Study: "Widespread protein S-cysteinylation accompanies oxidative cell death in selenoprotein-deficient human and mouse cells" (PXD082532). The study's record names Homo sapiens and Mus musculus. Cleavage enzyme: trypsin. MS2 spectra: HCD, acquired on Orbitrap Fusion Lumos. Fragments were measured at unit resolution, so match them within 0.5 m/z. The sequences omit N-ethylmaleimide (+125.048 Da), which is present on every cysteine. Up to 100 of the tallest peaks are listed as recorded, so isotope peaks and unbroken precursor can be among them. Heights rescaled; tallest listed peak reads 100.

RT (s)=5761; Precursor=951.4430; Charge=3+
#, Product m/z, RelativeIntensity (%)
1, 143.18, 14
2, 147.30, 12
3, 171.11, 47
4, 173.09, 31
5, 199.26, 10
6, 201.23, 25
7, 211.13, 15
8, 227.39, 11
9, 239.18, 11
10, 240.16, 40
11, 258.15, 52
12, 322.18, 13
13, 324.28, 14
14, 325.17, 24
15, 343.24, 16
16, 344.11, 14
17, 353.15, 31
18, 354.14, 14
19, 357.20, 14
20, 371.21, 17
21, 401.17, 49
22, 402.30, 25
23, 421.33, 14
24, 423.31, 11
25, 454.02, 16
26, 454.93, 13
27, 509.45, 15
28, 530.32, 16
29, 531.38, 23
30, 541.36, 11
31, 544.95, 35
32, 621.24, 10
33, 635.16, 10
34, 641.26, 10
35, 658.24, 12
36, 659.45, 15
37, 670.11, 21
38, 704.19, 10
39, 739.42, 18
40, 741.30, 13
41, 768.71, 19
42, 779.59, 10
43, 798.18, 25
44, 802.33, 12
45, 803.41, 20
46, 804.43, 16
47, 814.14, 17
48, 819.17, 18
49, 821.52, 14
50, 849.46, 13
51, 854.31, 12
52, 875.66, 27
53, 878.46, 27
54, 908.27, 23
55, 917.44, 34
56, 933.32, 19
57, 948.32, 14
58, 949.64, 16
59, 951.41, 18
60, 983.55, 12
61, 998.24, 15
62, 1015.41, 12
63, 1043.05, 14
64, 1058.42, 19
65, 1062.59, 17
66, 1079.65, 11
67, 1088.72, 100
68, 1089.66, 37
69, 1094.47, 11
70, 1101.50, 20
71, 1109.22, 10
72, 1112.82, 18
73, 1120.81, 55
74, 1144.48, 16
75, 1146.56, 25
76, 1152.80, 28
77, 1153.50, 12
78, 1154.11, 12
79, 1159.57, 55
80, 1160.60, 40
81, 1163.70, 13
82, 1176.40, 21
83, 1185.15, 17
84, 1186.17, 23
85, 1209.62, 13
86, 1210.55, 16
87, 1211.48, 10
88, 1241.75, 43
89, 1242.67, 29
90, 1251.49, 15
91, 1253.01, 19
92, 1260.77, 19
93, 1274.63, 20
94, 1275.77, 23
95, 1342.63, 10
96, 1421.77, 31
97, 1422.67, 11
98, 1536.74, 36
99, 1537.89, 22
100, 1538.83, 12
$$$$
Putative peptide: AVSIIECDM[Oxidation]NVDFDAPLGYKEPER
Chance of being right: 99%
PTMs: oxidation on M9; Elemental formula: C124H190N30O43S2; Monoisotopic mass: 2851.3044 Da; Precursor error: +1.0 ppm; Measured neutral mass: 2851.307 Da; Residues whose order the peaks leave open: A1-V2, C7-M9, N10-V11, P16-L17, P22-R24
What each peak is: a2 (143.18); b2 (171.11); y3²⁺ (201.23); b3-H2O (240.16); b3 (258.15); a4 (343.24); b4-H2O (353.15); b4 (371.21); y3 (401.17); y4 (530.32); y9²⁺ (544.95); y5 (658.24); y6-H2O (803.41); y6 (821.52); y15²⁺ (875.66); y7 (878.46); y9 (1088.72); y9 13C (1089.66); y18²⁺ (1120.81); y10 (1159.57); y10 13C (1160.60); y19²⁺ (1185.15); y20²⁺ (1241.75); y11 (1274.63); y12 (1421.77); y12 13C (1422.67); y13 (1536.74); y13 13C (1537.89)